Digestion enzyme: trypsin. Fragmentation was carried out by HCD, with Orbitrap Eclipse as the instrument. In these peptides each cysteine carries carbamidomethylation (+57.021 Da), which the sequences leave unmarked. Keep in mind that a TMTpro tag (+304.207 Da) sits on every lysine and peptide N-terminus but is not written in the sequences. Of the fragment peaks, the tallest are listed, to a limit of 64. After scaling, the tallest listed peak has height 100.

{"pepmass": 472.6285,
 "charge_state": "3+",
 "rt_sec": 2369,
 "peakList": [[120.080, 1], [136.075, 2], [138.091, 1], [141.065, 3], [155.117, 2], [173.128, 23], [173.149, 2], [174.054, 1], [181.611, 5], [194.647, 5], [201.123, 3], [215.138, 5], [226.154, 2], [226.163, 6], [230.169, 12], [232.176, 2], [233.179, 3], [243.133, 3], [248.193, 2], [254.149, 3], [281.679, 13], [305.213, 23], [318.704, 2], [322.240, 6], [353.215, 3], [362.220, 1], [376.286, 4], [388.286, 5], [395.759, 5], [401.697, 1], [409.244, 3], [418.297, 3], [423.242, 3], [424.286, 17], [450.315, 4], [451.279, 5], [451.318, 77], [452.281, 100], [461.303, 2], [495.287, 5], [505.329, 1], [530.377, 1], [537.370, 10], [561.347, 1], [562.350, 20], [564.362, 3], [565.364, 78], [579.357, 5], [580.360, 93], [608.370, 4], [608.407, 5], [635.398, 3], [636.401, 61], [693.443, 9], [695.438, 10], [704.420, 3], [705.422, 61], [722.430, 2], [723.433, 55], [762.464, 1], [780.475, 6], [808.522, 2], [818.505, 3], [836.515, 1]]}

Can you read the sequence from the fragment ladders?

Precursor m/z 472.6285 at 3+ works out to 1414.864 Da neutral mass.

The y ions, taken from the C-terminus, build up from water plus a proton (19.018):
y1 451.318: +432.300 = K(+304.21)
y2 580.360: +129.042 = E
y3 693.443: +113.083 = L/I
y4 780.475: +87.032 = S
Gap between the last y ion and the whole peptide (MH+): 635.40 = an unassigned stretch

b series, N-terminal end first, starting from the mass of a proton (1.007):
b1 452.281: +451.274 = F with the terminal +304.21
b2 565.364: +113.083 = L/I
b3 636.401: +71.037 = A
b4 723.433: +87.032 = S
b5 836.515: +113.082 = L/I
Subtracting water and the last b ion from MH+: 561.35 = a gap, perhaps E + K(+304.21)

FIASIEK, calculated mass 1414.868 Da, is the peptide that was matched. These steps cannot tell L from I.

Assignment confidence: 99%
Peak labels:
452.281: b1
580.360: y2
565.364: b2
451.318: y1
705.422: b4-18
636.401: b3
723.433: b4
173.128: internal SI-28
305.213: tag ion
562.350: y2-18
424.286: a1
281.679: y2-18^2
537.370: a2
695.438: a4
693.443: y3
226.163: y1^2
780.475: y4
608.407: a3
215.138: internal IE-28
201.123: internal SI
818.505: b5-18
243.133: internal IE
808.522: a5
120.080: Imm-F
762.464: y4-18
836.515: b5